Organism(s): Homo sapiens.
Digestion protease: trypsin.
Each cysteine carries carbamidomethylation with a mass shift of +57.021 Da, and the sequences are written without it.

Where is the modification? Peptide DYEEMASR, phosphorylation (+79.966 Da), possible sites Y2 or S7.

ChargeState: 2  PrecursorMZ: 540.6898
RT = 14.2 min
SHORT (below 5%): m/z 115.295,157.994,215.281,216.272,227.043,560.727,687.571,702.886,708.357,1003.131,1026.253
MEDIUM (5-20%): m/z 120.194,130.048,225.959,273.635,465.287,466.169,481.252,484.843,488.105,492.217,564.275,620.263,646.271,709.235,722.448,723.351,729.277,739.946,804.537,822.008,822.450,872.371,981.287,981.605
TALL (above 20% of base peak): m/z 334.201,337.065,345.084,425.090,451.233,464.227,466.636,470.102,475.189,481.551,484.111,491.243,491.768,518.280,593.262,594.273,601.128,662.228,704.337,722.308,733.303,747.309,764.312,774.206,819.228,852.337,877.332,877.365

When tested against y5 at 593.262, y6 at 722.308 and b6 at 819.228, the placement at Y2 holds and the placement at S7 does not. The site turns out to be Y2: DY[Phospho]EEMASR.

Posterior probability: 0.99
Fragment annotation:
y4	464.227
y5	593.262
y6	722.308
b3	488.105
b6	819.228
b3-H2O	470.102